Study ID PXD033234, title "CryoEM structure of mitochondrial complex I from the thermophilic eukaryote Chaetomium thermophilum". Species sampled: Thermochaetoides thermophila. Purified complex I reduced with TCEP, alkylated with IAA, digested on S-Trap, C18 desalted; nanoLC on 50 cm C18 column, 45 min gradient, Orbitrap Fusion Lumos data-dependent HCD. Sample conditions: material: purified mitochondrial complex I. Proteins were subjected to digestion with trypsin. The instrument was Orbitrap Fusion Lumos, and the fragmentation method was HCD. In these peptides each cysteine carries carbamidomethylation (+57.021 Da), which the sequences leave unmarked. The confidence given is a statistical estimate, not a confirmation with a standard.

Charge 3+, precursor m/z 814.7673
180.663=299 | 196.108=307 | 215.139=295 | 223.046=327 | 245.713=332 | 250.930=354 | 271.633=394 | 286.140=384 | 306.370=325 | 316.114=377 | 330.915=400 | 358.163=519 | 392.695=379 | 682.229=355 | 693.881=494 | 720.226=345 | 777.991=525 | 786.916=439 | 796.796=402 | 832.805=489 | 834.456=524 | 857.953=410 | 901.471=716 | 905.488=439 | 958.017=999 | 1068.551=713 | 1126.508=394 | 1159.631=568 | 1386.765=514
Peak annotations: 1159.631 is y10; 1386.765 is y13; 693.881 is y13^2; 786.916 is y14^2; 857.953 is y16^2; 901.471 is y17^2; 958.017 is y18^2; 358.163 is b3; 215.139 is a2; 286.140 is int. DAV; 316.114 is int. EDA
Leading candidate: IEDAVISAAWGAVDTVKEQLAQK, probability 90%
Elemental formula: C108H176N28O36 | Monoisotopic mass: 2441.2802 Da | Backbone bonds with an ion: 7 of 22 | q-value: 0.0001 | Order taken from the database: I1-D3, A4-V5, G11-V13, D14-K23